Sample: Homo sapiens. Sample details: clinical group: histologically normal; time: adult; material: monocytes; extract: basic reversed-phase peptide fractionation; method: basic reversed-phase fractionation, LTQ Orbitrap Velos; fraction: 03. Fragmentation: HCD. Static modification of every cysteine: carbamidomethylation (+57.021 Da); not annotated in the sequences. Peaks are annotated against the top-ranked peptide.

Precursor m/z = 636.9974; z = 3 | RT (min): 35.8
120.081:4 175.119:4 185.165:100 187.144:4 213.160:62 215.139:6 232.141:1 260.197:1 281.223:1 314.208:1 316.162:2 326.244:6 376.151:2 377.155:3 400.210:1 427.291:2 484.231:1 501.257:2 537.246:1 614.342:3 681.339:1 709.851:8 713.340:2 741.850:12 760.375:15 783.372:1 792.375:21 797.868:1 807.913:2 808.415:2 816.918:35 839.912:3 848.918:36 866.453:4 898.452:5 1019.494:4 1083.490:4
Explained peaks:
175.119: y1
537.246: y4
1083.490: y10
713.340: y12++
741.850: y13++
792.375: y14++
848.918: y15++
898.452: y16++
213.160: b2
326.244: b3
427.291: b4
1019.494: y10-CH4SO
681.339: y12-CH4SO++
709.851: y13-CH4SO++
760.375: y14-CH4SO++
783.372: y14-H2O++
816.918: y15-CH4SO++
839.912: y15-H2O++
866.453: y16-CH4SO++
185.165: a2
187.144: internal-LT-CO
215.139: internal-LT
314.208: internal-VLT
400.210: internal-GWR
501.257: internal-TGWR
120.081: Imm-F
Top hit: IVLTGWRPGSGFTNTM(+15.99)R
Chance of being right: 0.99
Molecular formula: C84H133N25O24S
From protein: Pyruvate kinase PKM (PKM, P14618)
Residues: 510-526
Measured neutral mass: 1907.970 Da
Order taken from the database: W6-R7, P8-T13, N14-M16